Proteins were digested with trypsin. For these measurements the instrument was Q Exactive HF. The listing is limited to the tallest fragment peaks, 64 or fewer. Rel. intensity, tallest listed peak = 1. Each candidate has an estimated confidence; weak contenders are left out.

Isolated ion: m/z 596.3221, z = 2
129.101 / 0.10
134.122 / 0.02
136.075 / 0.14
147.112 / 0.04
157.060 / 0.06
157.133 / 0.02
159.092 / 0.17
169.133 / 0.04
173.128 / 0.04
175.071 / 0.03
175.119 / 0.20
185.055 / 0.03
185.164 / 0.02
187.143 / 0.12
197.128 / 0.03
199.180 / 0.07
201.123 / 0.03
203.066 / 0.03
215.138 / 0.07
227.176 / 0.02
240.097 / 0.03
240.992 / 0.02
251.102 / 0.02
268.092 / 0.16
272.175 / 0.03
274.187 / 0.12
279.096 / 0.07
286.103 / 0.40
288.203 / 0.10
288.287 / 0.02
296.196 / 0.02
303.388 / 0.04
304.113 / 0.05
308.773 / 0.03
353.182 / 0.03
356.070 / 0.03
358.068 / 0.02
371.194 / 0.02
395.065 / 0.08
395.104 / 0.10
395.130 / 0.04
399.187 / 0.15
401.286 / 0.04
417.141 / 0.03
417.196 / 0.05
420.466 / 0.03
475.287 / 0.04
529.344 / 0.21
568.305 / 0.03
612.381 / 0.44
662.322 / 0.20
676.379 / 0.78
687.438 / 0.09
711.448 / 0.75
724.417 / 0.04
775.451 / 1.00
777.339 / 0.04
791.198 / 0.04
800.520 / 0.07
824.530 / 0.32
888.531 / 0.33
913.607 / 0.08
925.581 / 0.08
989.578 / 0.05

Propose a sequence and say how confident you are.
DSTLVM[+15.9949]QLLR
Probability: 99%

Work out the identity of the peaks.
y6: 775.451
y5: 676.379
y6-CH4SO: 711.448
y5-CH4SO: 612.381
b3-H2O: 286.103
y7: 888.531
y7-CH4SO: 824.530
y4: 529.344
y1: 175.119
b4-H2O: 399.187
internal TL-CO: 187.143
y2: 288.203
y8-CH4SO: 925.581
internal LL-CO: 199.180
internal TL: 215.138
b3: 304.113
y8: 989.578
b4: 417.196
y3: 401.286
b2: 203.066
internal TL-H2O: 197.128
b2-H2O: 185.055
a2: 175.071
internal LL: 227.176
Another precursor seems to contribute: YDIIVLGTGLK, 2+, precursor 596.35. Ions: y1 147.112, b2 279.096, y5 475.287, y7 687.438, y8 800.520, y9 913.607